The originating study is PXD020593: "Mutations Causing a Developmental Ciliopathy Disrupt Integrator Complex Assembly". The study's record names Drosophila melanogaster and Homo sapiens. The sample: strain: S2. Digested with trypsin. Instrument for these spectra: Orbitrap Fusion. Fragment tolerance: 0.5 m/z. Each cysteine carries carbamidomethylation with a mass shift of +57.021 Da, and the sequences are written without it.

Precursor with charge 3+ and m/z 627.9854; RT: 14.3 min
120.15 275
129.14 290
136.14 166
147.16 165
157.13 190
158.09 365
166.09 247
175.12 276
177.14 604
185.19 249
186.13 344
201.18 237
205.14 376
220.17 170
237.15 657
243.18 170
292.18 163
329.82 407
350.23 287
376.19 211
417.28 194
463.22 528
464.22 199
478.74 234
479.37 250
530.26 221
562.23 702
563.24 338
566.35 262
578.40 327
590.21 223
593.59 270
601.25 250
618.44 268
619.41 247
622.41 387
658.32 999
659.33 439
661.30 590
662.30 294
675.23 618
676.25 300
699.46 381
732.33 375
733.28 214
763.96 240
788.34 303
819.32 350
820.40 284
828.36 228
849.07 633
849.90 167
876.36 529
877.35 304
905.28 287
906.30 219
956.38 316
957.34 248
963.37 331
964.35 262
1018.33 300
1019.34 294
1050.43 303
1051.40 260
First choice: NAGLEHEDSTGLGALNKR
Confidence: confident
Calculated monoisotopic mass: 1880.9341 Da | Explained intensity: 29% | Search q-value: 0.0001 | Taxon: Drosophila melanogaster | Measured neutral mass: 1880.934 Da
Matched peaks:
157.13 → y1-18
158.09 → a2
175.12 → y1
186.13 → b2
243.18 → b3
329.82 → y6^2+
376.19 → b7^2+
417.28 → y3
530.26 → y4
566.35 → y11^2+ or y16^3+
590.21 → y17^3+
601.25 → y5
658.32 → y6
659.33 → y6 isotope
699.46 → y13^2+
763.96 → y14^2+
828.36 → y8
849.07 → y16^2+